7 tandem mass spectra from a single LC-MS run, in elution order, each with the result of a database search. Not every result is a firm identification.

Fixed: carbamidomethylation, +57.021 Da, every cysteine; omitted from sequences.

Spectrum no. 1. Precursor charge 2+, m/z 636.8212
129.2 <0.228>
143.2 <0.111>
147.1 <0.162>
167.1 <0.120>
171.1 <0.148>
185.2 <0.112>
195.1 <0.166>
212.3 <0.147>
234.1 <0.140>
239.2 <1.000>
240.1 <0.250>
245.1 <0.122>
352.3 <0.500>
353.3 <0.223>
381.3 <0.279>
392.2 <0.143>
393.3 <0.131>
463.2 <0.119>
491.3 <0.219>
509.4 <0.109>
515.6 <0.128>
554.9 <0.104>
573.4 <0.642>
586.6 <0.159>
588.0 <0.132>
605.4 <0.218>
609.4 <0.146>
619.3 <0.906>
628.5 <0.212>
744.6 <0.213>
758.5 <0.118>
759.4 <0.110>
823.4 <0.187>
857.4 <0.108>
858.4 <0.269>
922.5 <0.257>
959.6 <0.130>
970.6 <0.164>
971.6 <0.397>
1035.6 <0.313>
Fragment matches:
- 609.4: y5
- 586.6: y10(2+)
- 239.2: b2
- 352.3: b3
Best match: THLVNVASEM[Oxidation]R
Confidence: fairly confident, 90%
Mods: oxidation on M10

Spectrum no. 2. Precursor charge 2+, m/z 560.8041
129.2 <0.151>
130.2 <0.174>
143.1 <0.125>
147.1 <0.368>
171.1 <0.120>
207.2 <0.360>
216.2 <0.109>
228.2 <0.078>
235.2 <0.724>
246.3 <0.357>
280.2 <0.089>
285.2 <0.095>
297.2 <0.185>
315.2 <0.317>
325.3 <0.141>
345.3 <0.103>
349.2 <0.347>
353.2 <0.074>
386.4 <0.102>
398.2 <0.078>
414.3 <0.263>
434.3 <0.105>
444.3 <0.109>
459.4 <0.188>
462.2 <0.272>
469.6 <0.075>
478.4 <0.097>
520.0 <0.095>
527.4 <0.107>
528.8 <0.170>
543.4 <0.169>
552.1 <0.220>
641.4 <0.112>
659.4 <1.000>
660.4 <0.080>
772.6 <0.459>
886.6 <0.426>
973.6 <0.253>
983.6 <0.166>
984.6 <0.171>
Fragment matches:
- 147.1: y1
- 246.3: y2
- 345.3: y3
- 459.4: y4
- 659.4: y6
- 772.6: y7
- 886.6: y8
- 973.6: y9
- 235.2: b2
- 349.2: b3
- 462.2: b4
- 129.2: y1-18
- 130.2: y1-17
- 228.2: y2-18
- 641.4: y6-18
- 478.4: y9-18(2+)
- 444.3: b4-18
- 207.2: a2
- 434.3: a4
- 543.4: y5-17 or b5-18
- 552.1: prec-18(2+)
- 660.4: y6 iso1
Best match: M[Oxidation]SNLVTNVVK
Confidence: confident, 99%
Mods: oxidation on M1

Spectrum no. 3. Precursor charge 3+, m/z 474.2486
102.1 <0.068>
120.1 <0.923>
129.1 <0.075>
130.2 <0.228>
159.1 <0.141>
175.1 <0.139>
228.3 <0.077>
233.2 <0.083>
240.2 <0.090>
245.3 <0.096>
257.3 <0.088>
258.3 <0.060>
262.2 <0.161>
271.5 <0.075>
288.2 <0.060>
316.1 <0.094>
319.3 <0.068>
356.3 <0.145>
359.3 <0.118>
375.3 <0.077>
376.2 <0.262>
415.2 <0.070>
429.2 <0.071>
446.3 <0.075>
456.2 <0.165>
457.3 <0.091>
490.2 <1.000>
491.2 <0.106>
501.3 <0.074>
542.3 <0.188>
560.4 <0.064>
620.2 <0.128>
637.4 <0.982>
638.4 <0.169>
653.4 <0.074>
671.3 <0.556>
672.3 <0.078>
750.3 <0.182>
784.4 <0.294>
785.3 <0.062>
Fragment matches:
- 175.1: y1
- 262.2: y2
- 376.2: y3
- 490.2: y4
- 637.4: y5
- 319.3: y5(2+)
- 750.3: y6
- 257.3: b2
- 129.1: b2(2+)
- 356.3: b3
- 542.3: b4
- 671.3: b5
- 784.4: b6
- 620.2: y5-17
- 240.2: b2-17
- 653.4: b5-18
- 120.1: F immonium
- 159.1: W immonium
- 491.2: y4 iso1
- 638.4: y5 iso1
- 672.3: b5 iso1
- 785.3: b6 iso1
Best match: KQVWELFNNSR
Confidence: confident, 99%
Mods: none

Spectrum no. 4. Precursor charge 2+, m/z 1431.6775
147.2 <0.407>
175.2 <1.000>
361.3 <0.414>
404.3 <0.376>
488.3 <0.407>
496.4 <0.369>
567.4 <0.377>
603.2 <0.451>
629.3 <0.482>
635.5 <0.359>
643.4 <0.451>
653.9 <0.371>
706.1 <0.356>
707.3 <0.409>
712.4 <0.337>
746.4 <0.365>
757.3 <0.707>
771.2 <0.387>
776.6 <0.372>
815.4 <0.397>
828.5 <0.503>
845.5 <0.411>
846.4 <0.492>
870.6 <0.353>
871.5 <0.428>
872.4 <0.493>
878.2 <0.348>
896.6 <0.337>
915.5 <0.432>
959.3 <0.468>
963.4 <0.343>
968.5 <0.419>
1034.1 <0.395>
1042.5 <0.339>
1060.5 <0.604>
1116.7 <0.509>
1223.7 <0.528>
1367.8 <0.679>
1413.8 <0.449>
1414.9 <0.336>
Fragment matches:
- 175.2: y1
- 361.3: y2
- 603.2: y4
- 757.3: y6
- 959.3: y8
- 1060.5: y9
- 1223.7: y10
- 846.4: y14(2+)
- 845.5: b7
- 828.5: b7-17
Best match: LLDQFNNPDNPYAHYTTTGPEIWR
Confidence: fairly confident, 90%
Mods: none

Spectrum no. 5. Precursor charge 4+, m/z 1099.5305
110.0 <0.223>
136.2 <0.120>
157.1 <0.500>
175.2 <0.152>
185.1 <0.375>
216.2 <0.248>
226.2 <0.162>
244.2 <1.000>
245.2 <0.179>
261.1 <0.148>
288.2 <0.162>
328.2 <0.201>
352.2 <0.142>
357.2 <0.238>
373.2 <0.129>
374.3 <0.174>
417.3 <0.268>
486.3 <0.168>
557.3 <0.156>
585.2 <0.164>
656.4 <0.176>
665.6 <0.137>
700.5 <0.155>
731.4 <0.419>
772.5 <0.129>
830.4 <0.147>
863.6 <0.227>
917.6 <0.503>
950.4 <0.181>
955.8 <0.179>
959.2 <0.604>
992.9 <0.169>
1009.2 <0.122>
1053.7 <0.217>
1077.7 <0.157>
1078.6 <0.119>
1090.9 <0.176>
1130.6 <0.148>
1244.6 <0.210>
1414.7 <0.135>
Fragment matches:
- 244.2: y2
- 357.2: y3
- 700.5: y7
- 863.6: y8
- 1077.7: y10
- 665.6: y12(2+)
- 185.1: b2
- 226.2: y2-18
- 157.1: a2
- 110.0: H immonium
- 136.2: Y immonium
- 1078.6: y10 iso1
Best match: ALSQFM[Oxidation]LDLHTEQHGYSENYVPYLVNHDTLYGTGQLPK
Confidence: tentative, 60%

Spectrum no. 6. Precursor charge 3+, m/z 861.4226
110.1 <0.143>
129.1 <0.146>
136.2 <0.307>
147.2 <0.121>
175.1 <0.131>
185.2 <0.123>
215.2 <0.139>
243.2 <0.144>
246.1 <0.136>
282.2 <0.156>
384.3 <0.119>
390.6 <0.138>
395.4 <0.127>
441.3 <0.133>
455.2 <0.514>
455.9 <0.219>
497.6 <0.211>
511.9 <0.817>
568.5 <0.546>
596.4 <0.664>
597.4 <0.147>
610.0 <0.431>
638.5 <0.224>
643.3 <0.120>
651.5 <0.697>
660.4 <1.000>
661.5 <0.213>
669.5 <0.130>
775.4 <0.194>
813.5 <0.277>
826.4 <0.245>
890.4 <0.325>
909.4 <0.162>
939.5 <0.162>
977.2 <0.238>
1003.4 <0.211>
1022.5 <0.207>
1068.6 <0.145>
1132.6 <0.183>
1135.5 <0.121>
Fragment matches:
- 175.1: y1
- 246.1: y2
- 282.2: y5(2+)
- 660.4: y6
- 775.4: y7
- 890.4: y8
- 1003.4: y9
- 1132.6: y10
- 643.3: b6
- 390.6: b7(2+)
- 909.4: b8
- 455.2: b8(2+)
- 1022.5: b9
- 511.9: b9(2+)
- 1135.5: b10
- 568.5: b10(2+)
- 669.5: b12(2+)
- 610.0: b11-18(2+)
- 110.1: H immonium
- 661.5: y6 iso1
Best match: AAHDFTHELLTTLEIDDPAM[Oxidation]VAR
Confidence: confident, 99%
Mods: oxidation on M20

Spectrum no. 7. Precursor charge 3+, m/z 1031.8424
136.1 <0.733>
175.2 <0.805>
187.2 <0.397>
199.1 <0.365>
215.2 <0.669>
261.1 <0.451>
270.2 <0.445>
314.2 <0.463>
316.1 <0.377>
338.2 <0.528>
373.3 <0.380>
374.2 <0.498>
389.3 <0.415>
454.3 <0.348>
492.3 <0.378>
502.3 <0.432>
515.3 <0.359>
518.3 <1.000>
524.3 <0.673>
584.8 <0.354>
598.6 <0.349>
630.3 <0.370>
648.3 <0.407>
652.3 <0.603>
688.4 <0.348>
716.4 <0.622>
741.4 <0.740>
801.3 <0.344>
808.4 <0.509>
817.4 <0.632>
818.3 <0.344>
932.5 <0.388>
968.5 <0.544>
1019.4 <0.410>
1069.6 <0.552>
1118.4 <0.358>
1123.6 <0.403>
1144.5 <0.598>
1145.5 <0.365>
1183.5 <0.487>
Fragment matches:
- 175.2: y1
- 338.2: y2
- 524.3: y4
- 652.3: y5
- 808.4: y7
- 968.5: y8
- 1069.6: y9
- 1183.5: y10
- 648.3: b7
- 741.4: b15-18(2+) or y13(2+)
- 136.1: Y immonium
Best match: TFSALGAYGCSVITALVAQNTCGVQSVYR
Confidence: fairly confident, 90%
Mods: only the fixed ones

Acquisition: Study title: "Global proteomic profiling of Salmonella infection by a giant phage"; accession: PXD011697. Sample conditions: organism: Salmonella enterica serovar Typhimurium; material: cells; medium: M9CA medium with glucose. The peptides result from digestion with trypsin. Mass spectrometer used: Orbitrap Fusion Lumos. Expect fragment mass errors of up to 0.5 m/z.